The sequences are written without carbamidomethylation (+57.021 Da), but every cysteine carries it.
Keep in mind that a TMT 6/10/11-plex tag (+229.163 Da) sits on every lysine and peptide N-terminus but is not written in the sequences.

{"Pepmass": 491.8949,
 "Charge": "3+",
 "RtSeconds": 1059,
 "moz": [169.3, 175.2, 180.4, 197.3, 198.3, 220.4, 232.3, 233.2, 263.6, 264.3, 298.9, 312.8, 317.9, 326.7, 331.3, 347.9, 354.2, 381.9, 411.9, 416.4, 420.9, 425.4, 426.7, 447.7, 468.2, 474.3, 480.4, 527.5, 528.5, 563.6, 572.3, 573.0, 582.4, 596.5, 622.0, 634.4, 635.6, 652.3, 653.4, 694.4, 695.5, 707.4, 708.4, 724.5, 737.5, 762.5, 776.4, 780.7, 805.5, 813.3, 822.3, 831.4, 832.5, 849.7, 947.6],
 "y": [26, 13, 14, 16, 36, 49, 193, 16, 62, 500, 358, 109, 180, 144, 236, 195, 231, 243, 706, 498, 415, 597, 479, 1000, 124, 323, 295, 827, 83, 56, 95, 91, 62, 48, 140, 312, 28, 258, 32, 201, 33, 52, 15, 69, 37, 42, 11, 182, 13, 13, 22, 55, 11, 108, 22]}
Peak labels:
ion	m/z
y1	175.2
y2	232.3
y5++	264.3
y6-H3PO4++	298.9
b4++	326.7
y3	331.3
y6++	347.9
b5-H2O++	381.9
y7++	411.9
b6-H3PO4++	425.4
b2	468.2
b6++	474.3
y5	527.5
y5 iso1	528.5
b8++	572.3
b9-H3PO4++	573.0
y6-H3PO4	596.5
b9++	622.0
b4-H2O	634.4
b4	652.3
b4 iso1	653.4
y6	694.4
y6 iso1	695.5
y7-H3PO4	724.5
b5-H2O	762.5
y7	822.3
b6	947.6
Interpretation: GT(ph)PSQS(ph)PVVGR (98%)
Modified residues: phosphorylation on T2 and phosphorylation on S6 | Molecular formula: C53[13C]4H99N16[15N]O24P2 | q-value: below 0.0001 | Source protein: Arf-GAP domain and FG repeat-containing protein 1 (AGFG1, P52594) | Neutral mass: 1472.663 Da | Residues whose order the peaks leave open: G1-T2, P3-S4, P7-V8

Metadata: The origin of the sample is Homo sapiens. Sample details: strain: ALL-5 primary acute lymphoblastic leukemia cells; material: cells (G1 phase, elutriated); health: acute lymphoblastic leukemia; medium: Iscove's Modified Dulbecco's Medium with supplements; extract: phosphopeptide enriched (TiO2 and Fe-NTA). Proteins were proteolysed with trypsin. MS/MS acquired on Orbitrap Fusion Lumos. Fragment masses are of low resolution, good to about 0.5 m/z.